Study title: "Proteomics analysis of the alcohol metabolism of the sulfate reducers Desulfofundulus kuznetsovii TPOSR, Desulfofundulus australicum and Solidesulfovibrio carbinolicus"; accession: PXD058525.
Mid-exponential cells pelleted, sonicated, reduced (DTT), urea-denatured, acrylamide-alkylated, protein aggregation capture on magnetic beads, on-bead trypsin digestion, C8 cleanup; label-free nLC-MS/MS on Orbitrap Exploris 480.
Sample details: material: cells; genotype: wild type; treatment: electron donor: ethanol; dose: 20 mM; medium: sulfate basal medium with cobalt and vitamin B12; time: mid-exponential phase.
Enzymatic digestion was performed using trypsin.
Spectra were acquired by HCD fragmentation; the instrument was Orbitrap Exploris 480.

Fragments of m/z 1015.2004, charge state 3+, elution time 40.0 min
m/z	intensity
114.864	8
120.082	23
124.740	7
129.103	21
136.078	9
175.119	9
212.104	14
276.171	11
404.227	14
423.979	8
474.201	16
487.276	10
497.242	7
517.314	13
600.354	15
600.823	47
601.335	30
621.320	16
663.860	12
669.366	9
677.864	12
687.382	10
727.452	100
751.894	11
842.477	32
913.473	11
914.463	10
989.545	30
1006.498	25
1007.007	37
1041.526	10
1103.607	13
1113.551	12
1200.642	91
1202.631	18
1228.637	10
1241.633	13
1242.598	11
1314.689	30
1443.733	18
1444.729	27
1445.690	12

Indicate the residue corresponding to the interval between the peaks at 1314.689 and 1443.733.
Observed difference: 129.044. Matching residue: glutamate (E). Residue mass: 129.043.

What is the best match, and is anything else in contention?
LKAMGVSPEQAELFVENPNFDPILQTR
Probability: 99%

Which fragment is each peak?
{"y1": 175.119, "y2": 276.171, "y3": 404.227, "y4": 517.314, "y6": 727.452, "y7": 842.477, "y8": 989.545, "y10": 1200.642, "y10^2": 600.823, "y11": 1314.689, "y12": 1443.733, "b6": 600.354, "b7": 687.382, "b9": 913.473, "b10": 1041.526, "b12": 1241.633, "b12^2": 621.320, "b13^2": 677.864, "b7-H2O": 669.366, "internal NP": 212.104, "internal PNFD": 474.201, "imm. F": 120.082, "y12 isotope": 1444.729}

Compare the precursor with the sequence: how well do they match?
Against the calculated m/z of 1015.1901, the error is +10.2 ppm.